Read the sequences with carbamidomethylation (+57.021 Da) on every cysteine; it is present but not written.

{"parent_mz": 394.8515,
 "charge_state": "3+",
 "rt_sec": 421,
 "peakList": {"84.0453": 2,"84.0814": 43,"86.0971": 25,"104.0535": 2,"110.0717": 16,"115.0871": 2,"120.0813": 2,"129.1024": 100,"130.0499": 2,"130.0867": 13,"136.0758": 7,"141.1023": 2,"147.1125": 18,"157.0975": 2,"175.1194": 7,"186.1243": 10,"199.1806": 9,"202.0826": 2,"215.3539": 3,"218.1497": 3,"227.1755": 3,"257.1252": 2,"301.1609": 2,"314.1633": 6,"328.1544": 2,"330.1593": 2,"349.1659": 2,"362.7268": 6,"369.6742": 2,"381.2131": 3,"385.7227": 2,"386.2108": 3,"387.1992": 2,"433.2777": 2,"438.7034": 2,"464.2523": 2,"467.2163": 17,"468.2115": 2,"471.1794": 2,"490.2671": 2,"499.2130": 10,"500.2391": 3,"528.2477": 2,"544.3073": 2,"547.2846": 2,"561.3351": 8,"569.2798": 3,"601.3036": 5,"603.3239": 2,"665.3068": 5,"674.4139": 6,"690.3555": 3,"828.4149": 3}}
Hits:
#1 GKGGSMHM(+15.99)YAK, 0.99
Formula: C49H79N15O15S2
Monoisotopic mass: 1181.5321 Da
Mass error: +0.4 ppm
Explained intensity: 66%
Backbone bonds with an ion: 7 of 10
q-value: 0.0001
Observed mass: 1181.533 Da
Peaks accounted for: 84.0814: immonium K-17; 104.0535: immonium M; 110.0717: immonium H; 129.1024: y1-18; 130.0867: y1-17; 136.0758: immonium Y; 147.1125: y1; 186.1243: b2; 202.0826: GGS internal; 218.1497: y2; 328.1544: b7^2+; 381.2131: y3; 387.1992: b5; 464.2523: y4-64; 467.2163: y9-64^2+; 499.2130: y9^2+; 528.2477: y4; 665.3068: y5

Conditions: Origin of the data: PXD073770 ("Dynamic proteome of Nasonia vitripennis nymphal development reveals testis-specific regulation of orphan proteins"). Organism(s): Nasonia vitripennis. Cleavage enzyme: trypsin. Analysis was carried out on Q Exactive HF.